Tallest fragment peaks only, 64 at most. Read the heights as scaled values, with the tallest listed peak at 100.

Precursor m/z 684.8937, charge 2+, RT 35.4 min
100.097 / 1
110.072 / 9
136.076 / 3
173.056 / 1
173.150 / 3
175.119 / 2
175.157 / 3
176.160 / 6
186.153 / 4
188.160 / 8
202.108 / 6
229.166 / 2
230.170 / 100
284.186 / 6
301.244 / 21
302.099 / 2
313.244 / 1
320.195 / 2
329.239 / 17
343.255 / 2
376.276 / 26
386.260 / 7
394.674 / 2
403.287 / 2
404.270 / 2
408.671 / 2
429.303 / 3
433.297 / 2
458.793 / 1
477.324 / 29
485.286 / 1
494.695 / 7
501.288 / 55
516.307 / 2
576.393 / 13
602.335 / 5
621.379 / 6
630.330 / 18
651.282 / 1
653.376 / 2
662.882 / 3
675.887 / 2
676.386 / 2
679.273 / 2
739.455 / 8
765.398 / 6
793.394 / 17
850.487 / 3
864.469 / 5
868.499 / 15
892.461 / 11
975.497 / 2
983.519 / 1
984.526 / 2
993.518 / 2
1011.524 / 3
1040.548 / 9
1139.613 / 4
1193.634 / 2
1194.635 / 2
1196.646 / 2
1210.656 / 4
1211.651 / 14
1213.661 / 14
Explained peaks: y_1 +K(+229.16) 376.28; y_2 +T 477.32; y_3 +V 576.39; y_4 +Y 739.46; y_5 +E 868.50; y_6 +N(+0.98) 983.52; y_7 +G 1040.55; b_1 +(+229.16)-V 329.24; b_2 +G 386.26; b_3 +N(+0.98) 501.29; b_4 +E 630.33; b_5 +Y 793.39; b_6 +V 892.46; b_7 +T 993.52; y_5-H2O 850.49; b_7-H2O 975.50; a_1 301.24; a_4 602.34; a_5 765.40; a_6 864.47; prec-H2O^2 675.89; prec-NH3^2 676.39; GN(+0.98) internal 173.06; GN(+0.98)E internal 302.10; Imm-Y 136.08; cleaved tag 230.17; y_6+i 984.53
Putative IDs: {"(+229.16)-VGN(+0.98)EYVTK(+229.16)": "very strong"}
Elemental formula: C56[13C]8H103N11[15N]2O19
Theoretical neutral mass: 1367.7702 Da
Bonds covered: 7 of 7
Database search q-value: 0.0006
Measured neutral mass: 1367.773 Da
Residues whose order the peaks leave open: none

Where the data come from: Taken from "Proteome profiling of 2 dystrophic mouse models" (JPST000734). Sample species: Mus musculus. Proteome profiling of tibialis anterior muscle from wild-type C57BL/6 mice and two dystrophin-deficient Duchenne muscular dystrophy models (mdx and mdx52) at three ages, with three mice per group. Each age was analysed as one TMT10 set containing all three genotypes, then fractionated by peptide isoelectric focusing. Conditions of this sample: strain: C57BL/6 background; material: tibialis anterior muscle; health: mixed: healthy and Duchenne muscular dystrophy models; time: 16 weeks of age; multiplexed genotypes: wild type, mdx, mdx52 (3 mice each); fraction: IEF fraction 36. Digestion enzyme: trypsin. The spectra come from Q Exactive, and fragmentation was by HCD.